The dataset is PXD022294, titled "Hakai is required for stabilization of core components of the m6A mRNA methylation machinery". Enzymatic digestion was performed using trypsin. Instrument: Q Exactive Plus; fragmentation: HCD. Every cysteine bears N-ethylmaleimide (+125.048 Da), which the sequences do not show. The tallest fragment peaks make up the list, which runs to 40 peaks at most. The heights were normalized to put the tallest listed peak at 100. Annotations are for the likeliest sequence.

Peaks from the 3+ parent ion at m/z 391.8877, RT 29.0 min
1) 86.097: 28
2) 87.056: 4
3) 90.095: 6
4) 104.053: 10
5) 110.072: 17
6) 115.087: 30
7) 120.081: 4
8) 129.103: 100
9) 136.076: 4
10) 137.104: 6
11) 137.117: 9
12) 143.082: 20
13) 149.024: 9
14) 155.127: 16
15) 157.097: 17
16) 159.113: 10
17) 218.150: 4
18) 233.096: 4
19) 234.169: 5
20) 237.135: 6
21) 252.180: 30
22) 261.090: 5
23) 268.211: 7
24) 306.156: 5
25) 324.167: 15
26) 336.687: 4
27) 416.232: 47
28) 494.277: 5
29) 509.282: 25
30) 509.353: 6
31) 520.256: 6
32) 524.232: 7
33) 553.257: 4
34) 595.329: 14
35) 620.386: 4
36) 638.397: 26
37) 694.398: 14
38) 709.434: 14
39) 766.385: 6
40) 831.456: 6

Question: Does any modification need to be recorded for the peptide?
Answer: Yes. To be listed: a heavy SILAC label on K12.

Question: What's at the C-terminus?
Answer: Lysine (K).

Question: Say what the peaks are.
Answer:
* 87.056 = Imm-N
* 110.072 = Imm-H
* 115.087 = int(AA-CO)
* 129.103 = a2
* 137.117 = y1-H2O
* 143.082 = int(AA)
* 155.127 = y1
* 157.097 = b2
* 234.169 = y2-H2O
* 237.135 = int(VH)
* 252.180 = y2
* 306.156 = int(SVH-H2O)
* 324.167 = int(SVH)
* 416.232 = y8 2+
* 509.282 = y10 2+
* 595.329 = y6
* 694.398 = y7
* 831.456 = y8

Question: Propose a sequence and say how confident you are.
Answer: GVSVHVSNAAPK[Label:13C(6)15N(2)]
Probability correct: 99%

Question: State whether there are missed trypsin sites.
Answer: No site was missed.

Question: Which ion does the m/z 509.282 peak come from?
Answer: m/z 509.282 is identified as y10 2+, representing the last 10 residues (SVHVSNAAPK), charge 2+.